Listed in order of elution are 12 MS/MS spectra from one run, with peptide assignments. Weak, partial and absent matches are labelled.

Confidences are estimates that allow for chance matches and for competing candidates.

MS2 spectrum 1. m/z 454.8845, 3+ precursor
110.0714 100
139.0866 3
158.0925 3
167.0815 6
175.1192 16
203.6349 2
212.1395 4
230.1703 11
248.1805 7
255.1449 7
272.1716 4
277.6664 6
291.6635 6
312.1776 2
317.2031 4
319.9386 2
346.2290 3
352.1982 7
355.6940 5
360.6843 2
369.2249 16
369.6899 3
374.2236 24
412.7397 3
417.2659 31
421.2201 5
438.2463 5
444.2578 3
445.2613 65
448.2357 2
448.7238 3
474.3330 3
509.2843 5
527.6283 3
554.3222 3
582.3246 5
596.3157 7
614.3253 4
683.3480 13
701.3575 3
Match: [TMT6plex]-SGAHSSAS[Phospho]PPR
Reliability: 55%
Also possible: [TMT6plex]-SGAHSS[Phospho]ASPPR, 30%; [TMT6plex]-SGAHS[Phospho]SASPPR, 15%
These differ only in where the modification sits.
Observed mass: 1361.632 Da
Identified fragments (top candidate): 175.1192 -> y(1); 272.1716 -> y(2); 369.2249 -> y(3); 317.2031 -> b(1); 374.2236 -> b(2); 445.2613 -> b(3); 582.3246 -> b(4); 291.6635 -> b(4) 2+; 158.0925 -> y(1)-NH3; 255.1449 -> y(2)-NH3; 352.1982 -> y(3)-NH3; 438.2463 -> y(4)-H3PO4; 509.2843 -> y(5)-H3PO4; 596.3157 -> y(6)-H3PO4; 683.3480 -> y(7)-H3PO4; 369.6899 -> b(6)-H2O 2+; 448.7238 -> b(8)-H3PO4 2+; 346.2290 -> a(2); 417.2659 -> a(3); 554.3222 -> a(4); 110.0714 -> H immonium; 230.1703 -> cleaved tag

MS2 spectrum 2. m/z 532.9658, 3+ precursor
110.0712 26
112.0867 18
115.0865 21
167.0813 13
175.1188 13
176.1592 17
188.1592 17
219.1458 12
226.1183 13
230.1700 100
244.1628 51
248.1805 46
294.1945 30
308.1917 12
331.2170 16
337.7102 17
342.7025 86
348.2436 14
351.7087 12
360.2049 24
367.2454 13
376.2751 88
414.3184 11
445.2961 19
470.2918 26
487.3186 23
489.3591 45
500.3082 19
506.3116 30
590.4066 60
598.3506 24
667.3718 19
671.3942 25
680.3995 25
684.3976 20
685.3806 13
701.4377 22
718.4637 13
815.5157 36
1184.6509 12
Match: [TMT6plex]-TRQS[Phospho]PQTLK[TMT6plex]
Reliability: 99%
Bond coverage: 8 of 8 | Observed mass: 1595.876 Da
Identified fragments: 376.2751 -> y(1); 489.3591 -> y(2); 590.4066 -> y(3); 718.4637 -> y(4); 815.5157 -> y(5); 331.2170 -> b(1); 487.3186 -> b(2); 244.1628 -> b(2) 2+; 308.1917 -> b(3) 2+; 701.4377 -> y(4)-NH3; 470.2918 -> b(2)-NH3; 598.3506 -> b(3)-NH3; 684.3976 -> b(4)-H3PO4; 342.7025 -> b(4)-H3PO4 2+; 500.3082 -> precursor-H3PO4 3+; 226.1183 -> internal PQ; 112.0867 -> R-NH3 immonium; 230.1700 -> cleaved tag

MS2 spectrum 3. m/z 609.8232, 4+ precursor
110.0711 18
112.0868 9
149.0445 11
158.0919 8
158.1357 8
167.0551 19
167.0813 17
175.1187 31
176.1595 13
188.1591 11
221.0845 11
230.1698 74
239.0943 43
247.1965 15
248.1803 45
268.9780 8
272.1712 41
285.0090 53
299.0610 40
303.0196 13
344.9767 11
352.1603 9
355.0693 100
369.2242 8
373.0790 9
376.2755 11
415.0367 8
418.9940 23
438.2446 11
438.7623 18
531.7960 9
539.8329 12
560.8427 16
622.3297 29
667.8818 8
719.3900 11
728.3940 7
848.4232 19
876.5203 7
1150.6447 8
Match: [TMT6plex]-SK[TMT6plex]SDGEAK[TMT6plex]PEPSPS[Phospho]PR
Reliability: 75%
Also possible: [TMT6plex]-SK[TMT6plex]SDGEAK[TMT6plex]PEPS[Phospho]PSPR, 15%
These differ only in where the modification sits.
Observed mass: 2435.264 Da
Identified fragments (top candidate): 175.1187 -> y(1); 272.1712 -> y(2); 876.5203 -> b(4); 438.7623 -> b(4) 2+; 531.7960 -> b(6) 2+; 158.0919 -> y(1)-NH3; 438.2446 -> y(4)-H3PO4; 622.3297 -> y(6)-H3PO4; 848.4232 -> y(8)-H3PO4; 112.0868 -> R-NH3 immonium; 230.1698 -> cleaved tag

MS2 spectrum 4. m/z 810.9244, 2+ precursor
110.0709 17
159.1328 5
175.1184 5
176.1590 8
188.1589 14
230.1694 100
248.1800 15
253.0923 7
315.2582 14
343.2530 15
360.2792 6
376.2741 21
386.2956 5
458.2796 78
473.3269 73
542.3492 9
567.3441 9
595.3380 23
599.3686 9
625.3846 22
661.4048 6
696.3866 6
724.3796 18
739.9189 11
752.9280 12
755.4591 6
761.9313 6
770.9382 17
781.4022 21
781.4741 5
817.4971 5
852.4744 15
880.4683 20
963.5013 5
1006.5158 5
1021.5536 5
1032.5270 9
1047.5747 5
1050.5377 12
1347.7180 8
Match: [TMT6plex]-LDHEGVTS[Phospho]PK[TMT6plex]
Reliability: 98%
Bond coverage: 8 of 9 | Observed mass: 1619.834 Da
Identified fragments: 376.2741 -> y(1); 473.3269 -> y(2); 343.2530 -> b(1); 458.2796 -> b(2); 595.3380 -> b(3); 724.3796 -> b(4); 781.4022 -> b(5); 880.4683 -> b(6); 542.3492 -> y(3)-H3PO4; 963.5013 -> b(7)-H2O; 1050.5377 -> b(8)-H3PO4; 315.2582 -> a(1); 567.3441 -> a(3); 696.3866 -> a(4); 852.4744 -> a(6); 761.9313 -> precursor-H3PO4 2+; 253.0923 -> internal DH; 110.0709 -> H immonium; 230.1694 -> cleaved tag

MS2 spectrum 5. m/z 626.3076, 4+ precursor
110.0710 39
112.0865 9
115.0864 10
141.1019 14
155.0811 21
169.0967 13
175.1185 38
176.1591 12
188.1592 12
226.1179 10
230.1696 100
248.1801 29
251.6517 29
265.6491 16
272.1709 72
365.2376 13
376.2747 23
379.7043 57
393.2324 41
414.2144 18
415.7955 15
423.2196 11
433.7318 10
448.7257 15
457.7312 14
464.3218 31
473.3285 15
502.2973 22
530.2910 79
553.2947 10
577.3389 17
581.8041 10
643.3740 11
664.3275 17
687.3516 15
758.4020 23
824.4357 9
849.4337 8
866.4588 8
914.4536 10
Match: [TMT6plex]-YHLDSSVGGPGPAAGPGGTRS[Phospho]PR
Reliability: 90%
Also possible: [TMT6plex]-YHLDSSVGGPGPAAGPGGT[Phospho]RSPR, 5%
These differ only in where the modification sits.
Bond coverage: 7 of 22 | Observed mass: 2501.201 Da
Identified fragments (top candidate): 175.1185 -> y(1); 272.1709 -> y(2); 393.2324 -> b(1); 530.2910 -> b(2); 265.6491 -> b(2) 2+; 643.3740 -> b(3); 758.4020 -> b(4); 379.7043 -> b(4) 2+; 423.2196 -> b(5) 2+; 866.4588 -> y(9)-H3PO4; 433.7318 -> y(9)-H3PO4 2+; 553.2947 -> y(12)-H3PO4 2+; 581.8041 -> y(13)-H3PO4 2+; 687.3516 -> y(16)-H3PO4 2+; 414.2144 -> b(5)-H2O 2+; 914.4536 -> b(6)-H2O; 457.7312 -> b(6)-H2O 2+; 365.2376 -> a(1); 502.2973 -> a(2); 141.1019 -> internal PA-CO; 155.0811 -> internal GP; 169.0967 -> internal PA; 226.1179 -> internal GPA; 110.0710 -> H immonium; 112.0865 -> R-NH3 immonium; 230.1696 -> cleaved tag

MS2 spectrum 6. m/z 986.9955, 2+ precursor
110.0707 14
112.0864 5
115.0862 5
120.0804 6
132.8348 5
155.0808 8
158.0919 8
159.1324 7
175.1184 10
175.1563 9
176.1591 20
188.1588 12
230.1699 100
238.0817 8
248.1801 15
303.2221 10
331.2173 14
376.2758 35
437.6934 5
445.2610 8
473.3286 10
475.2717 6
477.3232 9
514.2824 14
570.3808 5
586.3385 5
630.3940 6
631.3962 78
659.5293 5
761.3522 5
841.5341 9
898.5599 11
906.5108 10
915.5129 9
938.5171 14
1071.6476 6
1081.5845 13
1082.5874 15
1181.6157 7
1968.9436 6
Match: [TMT6plex]-TNS[Phospho]M[Oxidation]GSATGPLPGTK[TMT6plex]
Reliability: 90%
Also possible: [TMT6plex]-TNSM[Oxidation]GS[Phospho]ATGPLPGTK[TMT6plex], 5%
These differ only in where the modification sits.
Bond coverage: 7 of 14 | Observed mass: 1971.976 Da
Identified fragments (top candidate): 376.2758 -> y(1); 477.3232 -> y(2); 631.3962 -> y(4); 841.5341 -> y(6); 898.5599 -> y(7); 331.2173 -> b(1); 445.2610 -> b(2); 514.2824 -> b(3)-H3PO4; 303.2221 -> a(1); 230.1699 -> cleaved tag

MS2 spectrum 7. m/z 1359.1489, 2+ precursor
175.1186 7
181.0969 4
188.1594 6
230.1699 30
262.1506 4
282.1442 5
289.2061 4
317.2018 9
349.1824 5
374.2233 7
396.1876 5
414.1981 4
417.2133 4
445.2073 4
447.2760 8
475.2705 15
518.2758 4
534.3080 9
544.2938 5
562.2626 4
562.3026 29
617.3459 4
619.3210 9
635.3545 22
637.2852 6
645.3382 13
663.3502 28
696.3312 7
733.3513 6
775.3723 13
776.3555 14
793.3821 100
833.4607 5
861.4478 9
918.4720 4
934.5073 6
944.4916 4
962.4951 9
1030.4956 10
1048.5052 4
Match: [TMT6plex]-SGTSTPTTPGSTAIT[Phospho]PGTPPSYSSR
Reliability: 60%
Also possible: [TMT6plex]-SGTSTPTTPGS[Phospho]TAITPGTPPSYSSR, 15%; [TMT6plex]-SGTSTPTTPGST[Phospho]AITPGTPPSYSSR, 10%; [TMT6plex]-SGTSTPTTPGSTAITPGT[Phospho]PPSYSSR, 10%
These differ only in where the modification sits.
Observed mass: 2716.283 Da
Identified fragments (top candidate): 175.1186 -> y(1); 262.1506 -> y(2); 349.1824 -> y(3); 696.3312 -> y(6); 793.3821 -> y(7); 1048.5052 -> y(10); 317.2018 -> b(1); 374.2233 -> b(2); 475.2705 -> b(3); 562.3026 -> b(4); 663.3502 -> b(5); 861.4478 -> b(7); 962.4951 -> b(8); 775.3723 -> y(7)-H2O; 776.3555 -> y(7)-NH3; 1030.4956 -> y(10)-H2O; 544.2938 -> b(4)-H2O; 645.3382 -> b(5)-H2O; 944.4916 -> b(8)-H2O; 289.2061 -> a(1); 447.2760 -> a(3); 534.3080 -> a(4); 635.3545 -> a(5); 833.4607 -> a(7); 934.5073 -> a(8); 282.1442 -> internal PPS; 414.1981 -> internal PGSTA; 445.2073 -> internal PPSY; 230.1699 -> cleaved tag

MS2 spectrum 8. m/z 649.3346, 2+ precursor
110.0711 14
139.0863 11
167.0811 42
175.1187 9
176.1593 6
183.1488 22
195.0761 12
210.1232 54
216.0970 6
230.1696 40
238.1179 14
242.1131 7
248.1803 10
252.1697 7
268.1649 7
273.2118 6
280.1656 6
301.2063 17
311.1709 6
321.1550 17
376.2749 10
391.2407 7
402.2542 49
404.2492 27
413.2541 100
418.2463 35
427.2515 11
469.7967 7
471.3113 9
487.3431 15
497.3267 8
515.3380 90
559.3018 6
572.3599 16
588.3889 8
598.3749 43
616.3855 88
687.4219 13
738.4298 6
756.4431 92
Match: [TMT6plex]-ATLTAS[Phospho]PLGAS
Reliability: 95%
Bond coverage: 5 of 10 | Observed mass: 1296.655 Da
Identified fragments: 301.2063 -> b(1); 402.2542 -> b(2); 515.3380 -> b(3); 616.3855 -> b(4); 687.4219 -> b(5); 216.0970 -> y(3)-H2O; 497.3267 -> b(3)-H2O; 598.3749 -> b(4)-H2O; 756.4431 -> b(6)-H3PO4; 273.2118 -> a(1); 487.3431 -> a(3); 588.3889 -> a(4); 268.1649 -> internal PLG; 230.1696 -> cleaved tag

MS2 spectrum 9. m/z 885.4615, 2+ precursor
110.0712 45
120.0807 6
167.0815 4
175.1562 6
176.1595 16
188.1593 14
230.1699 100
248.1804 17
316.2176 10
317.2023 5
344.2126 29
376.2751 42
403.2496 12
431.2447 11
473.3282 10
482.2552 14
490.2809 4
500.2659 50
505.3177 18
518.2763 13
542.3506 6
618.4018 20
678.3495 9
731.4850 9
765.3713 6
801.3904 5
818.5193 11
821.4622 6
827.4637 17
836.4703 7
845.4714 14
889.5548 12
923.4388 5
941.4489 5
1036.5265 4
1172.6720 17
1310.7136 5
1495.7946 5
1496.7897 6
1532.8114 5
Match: [TMT6plex]-NSS[Phospho]PGEASLLEK[TMT6plex]
Reliability: 98%
Bond coverage: 9 of 11 | Observed mass: 1768.908 Da
Identified fragments: 376.2751 -> y(1); 505.3177 -> y(2); 618.4018 -> y(3); 731.4850 -> y(4); 818.5193 -> y(5); 889.5548 -> y(6); 1172.6720 -> y(9); 344.2126 -> b(1); 431.2447 -> b(2); 500.2659 -> b(3)-H3PO4; 941.4489 -> b(8)-H3PO4; 316.2176 -> a(1); 403.2496 -> a(2); 836.4703 -> precursor-H3PO4 2+; 230.1699 -> cleaved tag

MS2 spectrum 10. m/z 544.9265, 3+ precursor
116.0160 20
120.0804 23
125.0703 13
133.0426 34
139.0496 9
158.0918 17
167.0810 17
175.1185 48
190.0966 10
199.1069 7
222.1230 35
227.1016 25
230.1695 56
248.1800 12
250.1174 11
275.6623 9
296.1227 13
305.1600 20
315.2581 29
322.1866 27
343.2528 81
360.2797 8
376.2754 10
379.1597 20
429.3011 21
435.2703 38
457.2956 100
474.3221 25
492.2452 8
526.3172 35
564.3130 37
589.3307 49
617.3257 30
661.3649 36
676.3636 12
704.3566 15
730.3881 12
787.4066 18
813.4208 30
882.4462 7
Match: [TMT6plex]-LNC[Carbamidomethyl]STS[Phospho]PEIFR
Reliability: 90%
Also possible: [TMT6plex]-LNC[Carbamidomethyl]ST[Phospho]SPEIFR, 5%
These differ only in where the modification sits.
Bond coverage: 9 of 10 | Observed mass: 1631.758 Da
Identified fragments (top candidate): 175.1185 -> y(1); 322.1866 -> y(2); 435.2703 -> y(3); 564.3130 -> y(4); 661.3649 -> y(5); 343.2528 -> b(1); 457.2956 -> b(2); 617.3257 -> b(3); 704.3566 -> b(4); 158.0918 -> y(1)-NH3; 305.1600 -> y(2)-NH3; 730.3881 -> y(6)-H3PO4; 315.2581 -> a(1); 429.3011 -> a(2); 589.3307 -> a(3); 676.3636 -> a(4); 199.1069 -> internal PE-CO; 227.1016 -> internal PE; 120.0804 -> F immonium; 133.0426 -> C(cam) immonium; 230.1695 -> cleaved tag

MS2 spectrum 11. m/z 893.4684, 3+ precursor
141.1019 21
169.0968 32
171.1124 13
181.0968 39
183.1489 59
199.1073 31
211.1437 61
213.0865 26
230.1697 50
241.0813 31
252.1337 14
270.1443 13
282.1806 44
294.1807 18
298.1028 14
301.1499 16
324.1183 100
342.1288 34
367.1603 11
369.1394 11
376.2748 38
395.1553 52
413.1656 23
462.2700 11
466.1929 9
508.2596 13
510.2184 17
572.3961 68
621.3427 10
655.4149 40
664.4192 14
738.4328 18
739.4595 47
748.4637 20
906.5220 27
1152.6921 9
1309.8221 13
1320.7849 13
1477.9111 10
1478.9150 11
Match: [Acetyl]-S[Phospho]ETAPLAPTIPAPAEK[TMT6plex]T[Phospho]PVK[TMT6plex]
Reliability: 50%
Also possible: [Acetyl]-SET[Phospho]APLAPTIPAPAEK[TMT6plex]T[Phospho]PVK[TMT6plex], 35%; [Acetyl]-SETAPLAPT[Phospho]IPAPAEK[TMT6plex]T[Phospho]PVK[TMT6plex], 5%
These differ only in where the modification sits.
Observed mass: 2677.383 Da
Identified fragments (top candidate): 376.2748 -> y(1); 572.3961 -> y(3); 1309.8221 -> y(8)-H3PO4; 655.4149 -> y(8)-H3PO4 2+; 1477.9111 -> y(10)-H3PO4; 739.4595 -> y(10)-H3PO4 2+; 241.0813 -> b(2)-H3PO4; 342.1288 -> b(3)-H3PO4; 413.1656 -> b(4)-H3PO4; 510.2184 -> b(5)-H3PO4; 252.1337 -> internal TAP-H2O; 270.1443 -> internal TAP; 282.1806 -> internal APL; 230.1697 -> cleaved tag; 1478.9150 -> y(10)-H3PO4 isotope

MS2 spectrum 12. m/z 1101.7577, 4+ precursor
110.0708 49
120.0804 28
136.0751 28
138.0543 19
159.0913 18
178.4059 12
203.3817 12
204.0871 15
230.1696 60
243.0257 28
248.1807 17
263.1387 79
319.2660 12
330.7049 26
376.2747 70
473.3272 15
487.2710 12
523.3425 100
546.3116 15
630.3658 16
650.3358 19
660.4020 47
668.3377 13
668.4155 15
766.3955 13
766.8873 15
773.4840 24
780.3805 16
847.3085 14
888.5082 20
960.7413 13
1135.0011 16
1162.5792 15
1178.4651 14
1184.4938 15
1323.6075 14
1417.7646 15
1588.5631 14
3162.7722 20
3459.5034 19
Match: [TMT6plex]-RGRS[Phospho]PQPPAEEDEDDFDDTLVAIDTYNC[Carbamidomethyl]DLHFK[TMT6plex]
Reliability: 85%
Bond coverage: 8 of 32 | Observed mass: 4403.002 Da
Identified fragments: 376.2747 -> y(1); 523.3425 -> y(2); 660.4020 -> y(3); 330.7049 -> y(3) 2+; 773.4840 -> y(4); 888.5082 -> y(5); 1162.5792 -> y(7); 1323.6075 -> y(20) 2+; 766.3955 -> b(4); 668.4155 -> b(4)-H3PO4; 110.0708 -> H immonium; 120.0804 -> F immonium; 136.0751 -> Y immonium; 230.1696 -> cleaved tag

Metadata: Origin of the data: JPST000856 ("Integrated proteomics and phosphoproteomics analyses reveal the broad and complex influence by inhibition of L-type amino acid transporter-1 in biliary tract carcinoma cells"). The sample was taken from Homo sapiens. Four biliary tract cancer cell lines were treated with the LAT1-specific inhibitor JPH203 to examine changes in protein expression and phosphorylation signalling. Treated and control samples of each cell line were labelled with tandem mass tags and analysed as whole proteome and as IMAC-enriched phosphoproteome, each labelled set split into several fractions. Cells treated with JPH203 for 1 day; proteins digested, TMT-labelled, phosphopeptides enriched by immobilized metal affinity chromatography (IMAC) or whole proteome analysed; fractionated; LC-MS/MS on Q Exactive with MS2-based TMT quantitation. Sample details: strain: KKU-100; material: biliary tract cancer cells; extract: IMAC phosphopeptide enrichment. For digestion, trypsin was used. The mass spectrometer was Q Exactive.